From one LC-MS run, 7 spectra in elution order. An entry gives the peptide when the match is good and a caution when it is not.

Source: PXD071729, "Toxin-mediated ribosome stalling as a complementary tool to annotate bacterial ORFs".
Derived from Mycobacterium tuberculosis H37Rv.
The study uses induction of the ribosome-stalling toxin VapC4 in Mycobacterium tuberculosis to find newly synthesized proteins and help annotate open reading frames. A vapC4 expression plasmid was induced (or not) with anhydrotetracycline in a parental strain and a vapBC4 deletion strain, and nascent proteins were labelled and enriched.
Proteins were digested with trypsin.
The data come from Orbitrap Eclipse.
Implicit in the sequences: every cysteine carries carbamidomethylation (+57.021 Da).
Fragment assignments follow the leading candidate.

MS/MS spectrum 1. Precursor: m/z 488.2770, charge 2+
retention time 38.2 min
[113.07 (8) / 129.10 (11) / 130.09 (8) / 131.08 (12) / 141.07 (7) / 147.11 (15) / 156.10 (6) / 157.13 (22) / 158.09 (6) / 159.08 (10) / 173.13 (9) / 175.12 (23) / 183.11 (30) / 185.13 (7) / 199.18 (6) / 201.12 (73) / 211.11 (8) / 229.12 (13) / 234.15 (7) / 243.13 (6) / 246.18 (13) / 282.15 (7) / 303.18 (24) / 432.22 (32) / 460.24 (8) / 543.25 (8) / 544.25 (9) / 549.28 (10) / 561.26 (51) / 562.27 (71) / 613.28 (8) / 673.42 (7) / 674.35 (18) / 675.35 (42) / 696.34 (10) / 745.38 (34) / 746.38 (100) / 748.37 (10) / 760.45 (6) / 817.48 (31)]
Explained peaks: 147.11 y1 +K, 246.18 y2 +V, 673.42 y6, 760.45 y7 +S, 817.48 y8 +G, 159.08 b2 +GT, 129.10 y1-H2O, 130.09 y1-NH3, 141.07 b2-H2O, 131.08 a2
Best candidate: GTGSNTLVVK
Probability correct: 0.90
Calculated mass: 974.5397 Da
Protein match: Flavin-dependent monooxygenase, oxygenase subunit HsaA (hsaA, P9WJA1)
Likely co-fragmented peptide: EVALEEGAR (2+), giving 175.12 y1, 229.12 b2, 303.18 y3, 432.22 y4, 561.26 y5, 674.35 y6, 745.38 y7

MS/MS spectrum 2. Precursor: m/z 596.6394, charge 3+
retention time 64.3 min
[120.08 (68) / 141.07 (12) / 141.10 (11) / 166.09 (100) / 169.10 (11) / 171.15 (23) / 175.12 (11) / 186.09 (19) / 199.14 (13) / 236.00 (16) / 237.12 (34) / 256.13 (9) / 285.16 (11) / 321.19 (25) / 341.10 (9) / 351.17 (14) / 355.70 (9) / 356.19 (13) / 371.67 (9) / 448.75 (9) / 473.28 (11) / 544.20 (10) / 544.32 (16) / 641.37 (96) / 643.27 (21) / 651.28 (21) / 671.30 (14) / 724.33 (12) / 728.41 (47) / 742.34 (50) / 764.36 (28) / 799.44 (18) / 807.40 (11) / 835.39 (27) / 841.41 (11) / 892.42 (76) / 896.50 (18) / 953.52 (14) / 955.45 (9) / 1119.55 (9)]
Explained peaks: 175.12 y1 +R, 473.28 y4 +ANL, 544.32 y5 +A, 641.37 y6 +P, 321.19 y6^2, 728.41 y7 +S, 799.44 y8 +A, 896.50 y9 +P, 448.75 y9^2, 953.52 y10 +G, 651.28 b5, 764.36 b6 +I, 835.39 b7 +A, 892.42 b8 +G, 807.40 b16^2, 355.70 y7-H2O^2, 356.19 y7-NH3^2, 742.34 b15-NH3^2, 141.10 PA-CO internal, 169.10 PA internal, 186.09 AN internal, 256.13 PAS internal
Best candidate: DRYDTIAGPASPAANLR
Probability correct: 0.99
Calculated mass: 1786.8962 Da
Protein match: Conserved protein (Rv3683, I6X827)

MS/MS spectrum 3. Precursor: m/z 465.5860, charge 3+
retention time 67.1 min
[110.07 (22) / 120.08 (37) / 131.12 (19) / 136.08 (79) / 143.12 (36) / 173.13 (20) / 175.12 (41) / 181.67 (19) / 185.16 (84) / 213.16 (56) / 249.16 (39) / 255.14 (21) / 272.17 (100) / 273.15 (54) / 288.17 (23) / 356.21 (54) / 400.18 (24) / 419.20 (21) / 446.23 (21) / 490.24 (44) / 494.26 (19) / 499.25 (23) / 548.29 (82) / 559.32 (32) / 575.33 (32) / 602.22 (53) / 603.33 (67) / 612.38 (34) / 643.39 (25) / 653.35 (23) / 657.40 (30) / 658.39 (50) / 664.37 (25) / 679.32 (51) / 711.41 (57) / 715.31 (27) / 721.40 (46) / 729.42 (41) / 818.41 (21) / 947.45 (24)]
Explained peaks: 494.26 y4, 664.37 y6 +GL, 721.40 y7 +G, 419.20 b3 +FRD, 490.24 b4 +A, 603.33 b5 +L, 657.40 y7-CH4SO, 575.33 a5, 120.08 Imm-F
Best candidate: FRDALAGGLM(ox)VTK
Probability correct: 0.99
Calculated mass: 1393.7388 Da
Protein match: Transcriptional regulator MraZ (mraZ, P9WJN9)
Likely co-fragmented peptide: YHDDAIMFEPR (3+), giving 175.12 y1, 272.17 y2, 548.29 y4, 602.22 b5, 679.32 y5, 715.31 b6

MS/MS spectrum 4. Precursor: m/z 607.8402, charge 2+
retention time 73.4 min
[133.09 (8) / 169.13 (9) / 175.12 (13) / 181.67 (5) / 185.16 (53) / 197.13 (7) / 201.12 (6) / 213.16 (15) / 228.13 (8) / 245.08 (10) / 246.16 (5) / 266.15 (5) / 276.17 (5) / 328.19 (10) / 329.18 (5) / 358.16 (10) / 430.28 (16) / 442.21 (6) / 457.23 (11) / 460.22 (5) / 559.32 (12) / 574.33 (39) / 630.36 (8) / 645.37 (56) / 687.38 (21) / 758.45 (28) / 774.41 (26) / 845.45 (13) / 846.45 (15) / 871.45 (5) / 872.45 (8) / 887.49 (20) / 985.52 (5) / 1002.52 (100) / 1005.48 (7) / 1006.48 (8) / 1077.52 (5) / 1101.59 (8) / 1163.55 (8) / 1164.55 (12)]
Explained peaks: 175.12 y1 +R, 276.17 y2 +T, 574.33 y5 +GQL, 645.37 y6 +A, 758.45 y7 +L, 887.49 y8 +E, 1002.52 y9 +D, 1101.59 y10 +V, 213.16 b2 +LV, 328.19 b3 +D, 457.23 b4 +E, 185.16 a2, 245.08 DE internal, 358.16 DEL internal
Best candidate: LVDELAGQLTR
Probability correct: 0.99
Calculated mass: 1213.6667 Da
Protein match: Probable fatty-acid-CoA ligase FadD7 (Fatty-acid-CoA synthetase) (Fatty-acid-CoA synthase) (fadD7, O07169)
Likely co-fragmented peptide: AGVMTPVSACASGAEAIAR (3+), giving 228.13 b3, 246.16 y2, 430.28 y4, 460.22 b5, 559.32 y5, 630.36 y6, 687.38 y7, 774.41 y8, 845.45 y9, 1005.48 y10, 1163.55 y12

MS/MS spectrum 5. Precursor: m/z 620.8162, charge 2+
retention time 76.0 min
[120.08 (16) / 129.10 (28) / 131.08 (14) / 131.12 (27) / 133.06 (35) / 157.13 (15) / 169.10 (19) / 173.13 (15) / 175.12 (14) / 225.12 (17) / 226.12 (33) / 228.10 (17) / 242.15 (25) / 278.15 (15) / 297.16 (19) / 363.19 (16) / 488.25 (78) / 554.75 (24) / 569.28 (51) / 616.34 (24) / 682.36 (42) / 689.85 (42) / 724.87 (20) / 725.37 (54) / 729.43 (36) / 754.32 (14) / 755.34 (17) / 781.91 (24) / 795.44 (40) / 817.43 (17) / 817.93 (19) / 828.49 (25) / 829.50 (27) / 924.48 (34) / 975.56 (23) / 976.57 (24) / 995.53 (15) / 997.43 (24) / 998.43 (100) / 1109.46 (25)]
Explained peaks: 278.15 y2 +MK, 569.28 y5 +GYA, 682.36 y6 +I, 795.44 y7 +L, 924.48 y8 +E, 995.53 y9 +A, 129.10 y1-H2O, 228.10 b3-H2O, 131.08 a2
Best candidate: ASSAELIGYAMK
Probability correct: 0.99
Calculated mass: 1239.6169 Da
Protein match: Steroid C26-monooxygenase (cyp125, P9WPP1)
Likely co-fragmented peptide: AGPALACGNAFVLKPSER (3+), giving 175.12 y1, 226.12 b3, 297.16 b4, 488.25 y4, 616.34 y5, 729.43 y6, 828.49 y7, 975.56 y8

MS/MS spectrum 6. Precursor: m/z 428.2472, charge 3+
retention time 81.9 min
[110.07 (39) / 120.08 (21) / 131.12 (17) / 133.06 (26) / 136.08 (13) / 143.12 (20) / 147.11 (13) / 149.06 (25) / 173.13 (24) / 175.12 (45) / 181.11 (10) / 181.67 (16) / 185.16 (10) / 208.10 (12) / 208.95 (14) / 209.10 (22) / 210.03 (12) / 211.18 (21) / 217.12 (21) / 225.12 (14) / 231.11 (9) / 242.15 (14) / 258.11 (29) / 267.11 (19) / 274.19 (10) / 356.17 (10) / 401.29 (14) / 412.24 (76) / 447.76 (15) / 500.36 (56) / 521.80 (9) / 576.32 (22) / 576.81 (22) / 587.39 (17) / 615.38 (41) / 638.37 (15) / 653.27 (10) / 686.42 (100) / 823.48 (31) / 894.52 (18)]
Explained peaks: 175.12 y1 +R, 274.19 y2 +V, 500.36 y4 +LL, 615.38 y5 +D, 686.42 y6 +A, 823.48 y7 +H, 412.24 y7^2, 894.52 y8 +A, 447.76 y8^2, 242.15 b2 +LQ, 576.32 y10-H2O^2, 576.81 y10-NH3^2, 225.12 b2-NH3, 181.11 AH-CO internal, 209.10 AH internal, 356.17 FAH internal, 110.07 Imm-H, 120.08 Imm-F
Best candidate: LQFAHADLLVR
Probability correct: 0.99
Calculated mass: 1281.7194 Da
Protein match: DNA integrity scanning protein DisA (disA, P9WNW5)

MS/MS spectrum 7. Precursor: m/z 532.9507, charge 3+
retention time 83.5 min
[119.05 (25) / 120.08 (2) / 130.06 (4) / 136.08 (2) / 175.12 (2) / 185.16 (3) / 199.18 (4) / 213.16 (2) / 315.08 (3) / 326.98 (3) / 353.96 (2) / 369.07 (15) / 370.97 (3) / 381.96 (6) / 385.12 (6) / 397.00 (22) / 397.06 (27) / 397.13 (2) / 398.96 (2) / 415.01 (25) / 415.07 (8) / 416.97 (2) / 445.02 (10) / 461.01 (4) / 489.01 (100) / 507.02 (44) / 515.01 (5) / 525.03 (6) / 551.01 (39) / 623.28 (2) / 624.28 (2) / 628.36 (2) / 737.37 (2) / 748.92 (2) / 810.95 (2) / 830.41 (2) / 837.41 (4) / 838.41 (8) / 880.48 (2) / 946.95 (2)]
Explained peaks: 175.12 y1 +R, 628.36 y5, 213.16 b2 +LV, 185.16 a2
Best candidate: LVTPSPGTSEGPWLR
Probability correct: 0.60